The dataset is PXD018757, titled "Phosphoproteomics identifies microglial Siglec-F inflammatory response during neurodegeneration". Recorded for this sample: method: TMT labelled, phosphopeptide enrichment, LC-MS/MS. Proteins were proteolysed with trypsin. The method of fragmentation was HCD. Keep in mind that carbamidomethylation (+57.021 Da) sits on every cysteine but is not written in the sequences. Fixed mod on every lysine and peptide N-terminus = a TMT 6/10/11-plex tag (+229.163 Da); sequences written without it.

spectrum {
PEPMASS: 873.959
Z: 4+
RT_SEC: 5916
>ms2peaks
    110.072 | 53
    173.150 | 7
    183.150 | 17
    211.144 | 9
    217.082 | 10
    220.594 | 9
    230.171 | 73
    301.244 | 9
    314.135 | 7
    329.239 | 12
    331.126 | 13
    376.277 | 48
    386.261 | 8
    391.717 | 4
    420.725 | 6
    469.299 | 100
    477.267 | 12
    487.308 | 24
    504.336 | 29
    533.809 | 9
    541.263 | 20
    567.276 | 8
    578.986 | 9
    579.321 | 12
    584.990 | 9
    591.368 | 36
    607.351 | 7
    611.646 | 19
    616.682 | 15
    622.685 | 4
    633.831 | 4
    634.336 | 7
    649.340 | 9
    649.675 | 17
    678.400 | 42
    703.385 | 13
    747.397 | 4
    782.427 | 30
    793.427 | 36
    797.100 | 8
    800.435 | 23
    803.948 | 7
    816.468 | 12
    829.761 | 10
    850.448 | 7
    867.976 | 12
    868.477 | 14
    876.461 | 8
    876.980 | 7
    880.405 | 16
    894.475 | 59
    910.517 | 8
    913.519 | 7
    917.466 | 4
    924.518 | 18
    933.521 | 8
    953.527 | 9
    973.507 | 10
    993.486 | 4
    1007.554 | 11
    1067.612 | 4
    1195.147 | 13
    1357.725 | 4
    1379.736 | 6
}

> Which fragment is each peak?
b3-H3PO4 = 469.30, whole tag = 230.17, y6 = 894.48, H immonium = 110.07, y1 = 376.28, y4 = 678.40, y3 = 591.37, y5 = 793.43, b6-H3PO4 = 782.43, y2 = 504.34, y2-NH3 = 487.31, int. PITND = 541.26, b12^3 = 611.65, b13-H3PO4^2 = 924.52, b13^3 M+1 = 649.68, int. LP-CO = 183.15, b6 = 880.41, b12-H3PO4^2 M+1 = 868.48, int. SEKE = 703.39, int. TND = 331.13, b1 = 329.24, b12-H3PO4^2 = 867.98, y7 = 1007.55, int. TD = 217.08, b13^2 = 973.51, int. LP = 211.14, a1 = 301.24, b13^3 = 649.34, y6-H2O = 876.46, b3 = 567.28, b2 = 386.26, int. PTD = 314.14, b7 = 993.49

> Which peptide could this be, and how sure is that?
* VGT[+79.9663]PTDIHSEKELPITNDITDSSQK	confident

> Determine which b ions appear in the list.
b1, b2, b3, b6, b7, b12 and b13.

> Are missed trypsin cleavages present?
Total missed: 1 (after K11).

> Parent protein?
Ankyrin-2 (Ank2, Q8C8R3), residues 2230 to 2254.

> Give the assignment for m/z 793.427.
m/z 793.427 is labelled y5, which refers to the last 5 residues (DSSQK), charge 1+.